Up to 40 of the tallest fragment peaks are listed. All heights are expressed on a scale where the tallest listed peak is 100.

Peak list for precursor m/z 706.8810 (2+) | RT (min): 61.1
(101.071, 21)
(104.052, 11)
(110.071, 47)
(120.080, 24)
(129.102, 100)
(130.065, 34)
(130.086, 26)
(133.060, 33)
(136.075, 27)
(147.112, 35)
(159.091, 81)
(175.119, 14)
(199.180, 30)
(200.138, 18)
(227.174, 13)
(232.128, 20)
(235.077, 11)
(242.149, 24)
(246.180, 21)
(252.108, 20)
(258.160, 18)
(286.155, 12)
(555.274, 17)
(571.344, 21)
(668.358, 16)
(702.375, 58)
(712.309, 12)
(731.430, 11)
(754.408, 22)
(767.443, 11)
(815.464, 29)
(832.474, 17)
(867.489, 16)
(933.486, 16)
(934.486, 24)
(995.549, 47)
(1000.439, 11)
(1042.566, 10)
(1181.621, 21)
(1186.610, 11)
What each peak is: 101.07 [Q immonium], 133.06 [y1], 159.09 [W immonium], 200.14 [b2], 232.13 [y2], 555.27 [internal PESIQ], 668.36 [internal PESIQI], 754.41 [b7], 867.49 [b8], 995.55 [b9], 1181.62 [b10]
Best candidate: AKPESIQIQWVN (very high)
Mods: none
Precursor error: +1.0 ppm
Explained intensity: 31%
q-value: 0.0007
Measured neutral mass: 1411.747 Da

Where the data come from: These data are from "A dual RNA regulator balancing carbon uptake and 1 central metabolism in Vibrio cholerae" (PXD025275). Source organism: Vibrio cholerae O1 biovar El Tor str. N16961. Experimental condition: material: cell lysate immunoprecipitate; genotype: wild type with SPA-tagged vcdP over-expression plasmid; treatment: anti-FLAG pull-down; medium: LB; time: mid-log phase. The protease used was trypsin. Measured on Q Exactive Plus (HCD).